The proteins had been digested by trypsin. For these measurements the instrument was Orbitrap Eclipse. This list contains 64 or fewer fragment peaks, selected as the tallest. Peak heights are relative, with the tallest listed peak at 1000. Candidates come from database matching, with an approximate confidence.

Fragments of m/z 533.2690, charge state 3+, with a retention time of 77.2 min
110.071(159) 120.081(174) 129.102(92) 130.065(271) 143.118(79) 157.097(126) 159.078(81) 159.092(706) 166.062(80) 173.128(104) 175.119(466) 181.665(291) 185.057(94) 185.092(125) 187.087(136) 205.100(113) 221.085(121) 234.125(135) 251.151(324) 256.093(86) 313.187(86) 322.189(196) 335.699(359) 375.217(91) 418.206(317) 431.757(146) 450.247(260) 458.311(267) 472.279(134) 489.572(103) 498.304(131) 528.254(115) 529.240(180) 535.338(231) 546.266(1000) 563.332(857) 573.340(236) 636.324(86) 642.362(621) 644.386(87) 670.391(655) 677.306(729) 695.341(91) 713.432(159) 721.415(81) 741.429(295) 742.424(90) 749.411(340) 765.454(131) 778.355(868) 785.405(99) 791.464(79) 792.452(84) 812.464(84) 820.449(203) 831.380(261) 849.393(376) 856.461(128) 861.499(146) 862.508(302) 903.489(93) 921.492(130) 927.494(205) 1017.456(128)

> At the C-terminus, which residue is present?
Arginine (R).

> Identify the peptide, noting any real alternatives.
LHAAGLWATMQQDR
Confidence: 99%

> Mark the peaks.
175.119 y1
418.206 y3
546.266 y4
677.306 y5
778.355 y6
849.393 y7
251.151 b2
322.189 b3
450.247 b5
563.332 b6
749.411 b7
820.449 b8
921.492 b9
528.254 y4-H2O
529.240 y4-NH3
831.380 y7-H2O
1017.456 y8-H2O
375.217 b4-H2O
903.489 b9-H2O
535.338 a6
721.415 a7
792.452 a8
313.187 int AAGL
110.071 imm(H)
159.092 imm(W)

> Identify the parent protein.
ATP-dependent Clp protease adapter protein ClpS (clpS, P9WPC1), residues 88 to 101.

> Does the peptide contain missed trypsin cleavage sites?
Zero missed sites.

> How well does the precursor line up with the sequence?
theoretical_mz=533.2683; error=+1.3 ppm.